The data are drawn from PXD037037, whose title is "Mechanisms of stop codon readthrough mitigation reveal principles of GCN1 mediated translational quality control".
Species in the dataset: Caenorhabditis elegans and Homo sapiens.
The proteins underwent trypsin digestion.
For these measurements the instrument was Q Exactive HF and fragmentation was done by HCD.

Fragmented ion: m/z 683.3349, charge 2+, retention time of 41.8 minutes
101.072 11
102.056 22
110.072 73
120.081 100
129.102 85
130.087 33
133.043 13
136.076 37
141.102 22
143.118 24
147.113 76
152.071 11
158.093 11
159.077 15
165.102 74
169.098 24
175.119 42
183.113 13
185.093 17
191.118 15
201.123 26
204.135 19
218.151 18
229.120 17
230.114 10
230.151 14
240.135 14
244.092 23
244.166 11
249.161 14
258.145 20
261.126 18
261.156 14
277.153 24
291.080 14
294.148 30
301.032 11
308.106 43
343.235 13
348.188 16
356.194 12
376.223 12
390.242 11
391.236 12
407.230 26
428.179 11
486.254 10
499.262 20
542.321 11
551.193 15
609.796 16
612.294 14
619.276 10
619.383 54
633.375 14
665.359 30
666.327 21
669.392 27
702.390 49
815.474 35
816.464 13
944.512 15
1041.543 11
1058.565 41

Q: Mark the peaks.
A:
  102.056 imm E
  120.081 imm F
  129.102 y1-H2O
  130.087 y1-NH3
  133.043 imm C(cam)
  147.113 y1
  258.145 y2-H2O
  308.106 b2
  499.262 NRVE internal
  551.193 b4
  609.796 y10++
  702.390 y6
  815.474 y7
  944.512 y8
  1058.565 y9

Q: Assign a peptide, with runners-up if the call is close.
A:
* FC(+57.02)NEIGNRVEK, probability 99%

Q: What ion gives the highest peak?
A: Peak m/z 120.081 -> imm F: the immonium ion of phenylalanine.